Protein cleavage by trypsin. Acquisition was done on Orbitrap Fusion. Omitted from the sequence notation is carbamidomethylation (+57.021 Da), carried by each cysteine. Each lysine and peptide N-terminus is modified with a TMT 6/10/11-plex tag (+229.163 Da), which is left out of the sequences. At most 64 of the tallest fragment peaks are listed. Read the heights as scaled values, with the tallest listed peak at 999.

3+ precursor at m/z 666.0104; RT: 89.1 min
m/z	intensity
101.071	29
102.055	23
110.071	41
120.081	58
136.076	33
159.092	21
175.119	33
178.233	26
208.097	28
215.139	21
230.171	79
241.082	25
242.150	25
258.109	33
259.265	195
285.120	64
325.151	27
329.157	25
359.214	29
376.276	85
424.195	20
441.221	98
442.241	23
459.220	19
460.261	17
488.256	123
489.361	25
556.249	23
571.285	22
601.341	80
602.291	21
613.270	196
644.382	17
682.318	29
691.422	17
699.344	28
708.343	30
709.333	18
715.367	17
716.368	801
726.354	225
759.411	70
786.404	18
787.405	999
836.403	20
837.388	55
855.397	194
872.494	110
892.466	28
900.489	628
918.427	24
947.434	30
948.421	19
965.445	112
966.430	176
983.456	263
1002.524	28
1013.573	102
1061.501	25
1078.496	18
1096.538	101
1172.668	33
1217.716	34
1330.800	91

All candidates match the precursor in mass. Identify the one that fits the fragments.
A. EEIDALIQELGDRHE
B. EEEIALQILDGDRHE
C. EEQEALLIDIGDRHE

Best fit: A
b and y ions that find a matching peak: 15 for A, 6 for B and 7 for C.

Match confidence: 99%
Peaks accounted for: 101.07 = imm. Q | 102.06 = imm. E | 110.07 = imm. H | 230.17 = tag ion | 242.15 = IQ internal | 258.11 = QE internal | 285.12 = y2 | 329.16 = GDR internal | 359.21 = b1 | 424.20 = y3-NH3 | 441.22 = y3 | 442.24 = LGDR internal | 460.26 = a2 | 488.26 = b2 | 556.25 = y4 | 601.34 = b3 | 613.27 = y5 | 708.34 = y6-H2O | 709.33 = y6-NH3 | 716.37 = b4 | 726.35 = y6 | 759.41 = a5 | 787.41 = b5 | 837.39 = y7-H2O | 855.40 = y7 | 872.49 = a6 | 900.49 = b6 | 965.45 = y8-H2O | 966.43 = y8-NH3 | 983.46 = y8 | 1013.57 = b7 | 1096.54 = y9